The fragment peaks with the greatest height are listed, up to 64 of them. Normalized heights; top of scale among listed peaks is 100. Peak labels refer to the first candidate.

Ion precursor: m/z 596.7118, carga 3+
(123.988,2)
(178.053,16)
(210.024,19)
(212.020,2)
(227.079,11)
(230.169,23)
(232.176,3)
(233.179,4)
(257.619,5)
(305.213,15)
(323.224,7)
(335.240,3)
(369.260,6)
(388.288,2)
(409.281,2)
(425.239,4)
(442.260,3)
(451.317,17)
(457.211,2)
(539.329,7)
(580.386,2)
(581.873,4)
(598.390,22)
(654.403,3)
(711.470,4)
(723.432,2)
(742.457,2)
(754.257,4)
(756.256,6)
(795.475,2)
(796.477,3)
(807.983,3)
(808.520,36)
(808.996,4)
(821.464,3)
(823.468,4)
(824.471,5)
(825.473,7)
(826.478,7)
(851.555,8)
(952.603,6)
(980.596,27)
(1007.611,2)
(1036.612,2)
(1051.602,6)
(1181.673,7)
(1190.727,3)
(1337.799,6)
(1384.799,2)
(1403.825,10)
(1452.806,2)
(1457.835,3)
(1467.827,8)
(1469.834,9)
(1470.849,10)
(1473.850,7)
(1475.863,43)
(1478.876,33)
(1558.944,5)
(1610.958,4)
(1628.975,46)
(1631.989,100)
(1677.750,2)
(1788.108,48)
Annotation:
451.32	y1
598.39	y2
711.47	y3
808.52	y4
1051.60	y6
369.26	b1^2
851.56	b2
980.60	b3
539.33	b4^2
1190.73	b5
1337.80	b6
952.60	a3
1788.11	precursor
305.21	whole tag
Match: [+304.2071]-K[+304.2071]NEPIFK[+304.2071]
Confidence in the match: near certain
Theoretical neutral mass: 1787.1127 Da | Error: +0.5 ppm | Bond coverage: 6 of 6 | Precursor neutral mass: 1787.114 Da | Order taken from the database: none

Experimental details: The material is from Rattus norvegicus. Sample details: material: primary neurons. Cleaved with trypsin. What were the spectra measured on? Orbitrap Exploris 480. Fragment peaks have been charge-reduced to 1+ wherever their charge could be determined.